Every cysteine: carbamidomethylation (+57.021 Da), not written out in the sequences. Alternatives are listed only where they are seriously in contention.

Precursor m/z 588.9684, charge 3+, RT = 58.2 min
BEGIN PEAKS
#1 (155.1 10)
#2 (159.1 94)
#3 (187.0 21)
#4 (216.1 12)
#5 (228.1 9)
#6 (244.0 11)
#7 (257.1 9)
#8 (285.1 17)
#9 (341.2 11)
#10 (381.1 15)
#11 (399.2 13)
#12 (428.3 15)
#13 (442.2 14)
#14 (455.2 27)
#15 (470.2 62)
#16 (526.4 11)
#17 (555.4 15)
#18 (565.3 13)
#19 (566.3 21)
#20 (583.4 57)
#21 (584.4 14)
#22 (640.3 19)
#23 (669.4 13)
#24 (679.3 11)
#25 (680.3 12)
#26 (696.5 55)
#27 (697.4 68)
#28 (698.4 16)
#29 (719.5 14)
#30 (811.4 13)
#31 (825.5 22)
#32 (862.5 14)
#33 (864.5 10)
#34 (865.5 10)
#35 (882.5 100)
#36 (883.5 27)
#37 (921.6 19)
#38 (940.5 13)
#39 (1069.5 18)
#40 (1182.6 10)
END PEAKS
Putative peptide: HFNALGGWGELQNSVK(+8)
Confidence in the match: 0.99
Molecular formula: C73[13C]6H117N21[15N]2O23
Theoretical neutral mass: 1763.8835 Da
Precursor error: -0.1 ppm
Intensity explained: 80%
Cleavages seen: 11 of 15
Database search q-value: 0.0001
Source protein: Leukotriene A-4 hydrolase (LTA4H, P09960)
Species: Homo sapiens
Neutral mass: 1763.883 Da
Order not shown by the fragments: H1-F2, L5-G6, L11-Q12, S14-V15
Peaks accounted for:
| m/z | ion |
|---|---|
| 155.1 | y1 |
| 159.1 | immonium W |
| 228.1 | y4(2+) |
| 257.1 | a2 |
| 285.1 | b2 |
| 341.2 | y3 |
| 381.1 | b3-18 |
| 399.2 | b3 |
| 455.2 | y4 |
| 470.2 | b4 |
| 555.4 | a5 |
| 565.3 | b5-18 or y5-18 |
| 566.3 | b5-17 or y5-17 |
| 583.4 | y5 or b5 |
| 640.3 | b6 |
| 669.4 | a7 |
| 679.3 | b7-18 |
| 680.3 | b7-17 |
| 696.5 | y6 |
| 697.4 | b7 |
| 698.4 | b7 13C |
| 825.5 | y7 |
| 864.5 | y8-18 |
| 865.5 | b8-18 or y8-17 |
| 882.5 | y8 |
| 940.5 | b9 |
| 1069.5 | b10 |
| 1182.6 | y11 or b11 |

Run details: The sample was prepared from Homo sapiens. Conditions of this sample: strain: HEK293 Flp-In T-REx; material: whole cell lysate; medium: SILAC DMEM high glucose with 10% dialyzed FBS; time: 72 h after siRNA transfection; silac mix: TRABD siRNA versus non-targeting siRNA. Digestion of the proteins employed trypsin. Fragment spectra were generated by HCD and measured on Orbitrap Ascend. Low-resolution MS/MS; allow 0.5 m/z on fragment masses.